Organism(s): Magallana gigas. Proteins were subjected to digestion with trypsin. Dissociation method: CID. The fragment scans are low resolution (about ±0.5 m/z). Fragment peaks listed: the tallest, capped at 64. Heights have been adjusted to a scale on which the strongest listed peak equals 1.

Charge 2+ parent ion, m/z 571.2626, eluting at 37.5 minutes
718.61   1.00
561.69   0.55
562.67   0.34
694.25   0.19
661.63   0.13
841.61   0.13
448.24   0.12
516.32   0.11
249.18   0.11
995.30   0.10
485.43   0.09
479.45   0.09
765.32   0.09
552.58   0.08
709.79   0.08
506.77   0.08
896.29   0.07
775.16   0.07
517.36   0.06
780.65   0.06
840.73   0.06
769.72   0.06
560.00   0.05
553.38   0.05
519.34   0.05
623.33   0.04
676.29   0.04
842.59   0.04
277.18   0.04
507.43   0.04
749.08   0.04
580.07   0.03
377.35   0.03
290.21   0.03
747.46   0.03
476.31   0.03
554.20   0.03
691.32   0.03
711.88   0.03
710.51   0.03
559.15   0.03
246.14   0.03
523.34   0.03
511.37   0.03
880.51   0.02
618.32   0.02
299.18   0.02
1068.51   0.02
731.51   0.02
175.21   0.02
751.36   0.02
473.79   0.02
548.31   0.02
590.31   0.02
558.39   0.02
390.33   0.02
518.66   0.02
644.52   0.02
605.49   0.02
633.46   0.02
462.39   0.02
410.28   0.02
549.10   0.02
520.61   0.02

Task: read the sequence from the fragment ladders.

The precursor is at m/z 571.2626, its charge is 2+, and its neutral mass is 1140.511 Da.

The y series goes from the C-terminus, and its starting value is water plus a proton (19.018):
y2 246.14: +227.12 = possibly A + R, or K/Q + V, or L/I + N (order not shown)
y3 377.35: +131.21 = M
y4 448.24: +70.89 = A
y5 519.34: +71.10 = A
y6 590.31: +70.97 = A
y7 691.32: +101.01 = T
Taking the last y ion from MH+ leaves 450.20 = a gap, not read here

b series, N-terminal end first, starting from the mass of a proton (1.007):
b(n) 623.33: +622.32 = a gap, not read here
b(n) 694.25: +70.92 = A
b(n) 765.32: +71.07 = A
b(n) 896.29: +130.97 = M
b(n) 995.30: +99.01 = V
Subtracting water and the last b ion from MH+: 128.21 = K/Q

Combined: (450.20 Da)TAAAMV(K/Q). These steps give only the mass of each gap.

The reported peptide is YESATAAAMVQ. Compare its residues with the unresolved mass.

450.20: YESA, 450.175 by calculation
Total: 1140.512 Da calculated, 1140.511 Da from the precursor.

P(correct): 0.99
Interpreted peaks: [(246.14, "y2"), (377.35, "y3"), (448.24, "y4"), (519.34, "y5"), (590.31, "y6"), (691.32, "y7"), (623.33, "b6"), (694.25, "b7"), (765.32, "b8"), (896.29, "b9"), (995.30, "b10"), (676.29, "b7-H2O"), (747.46, "b8-H2O")]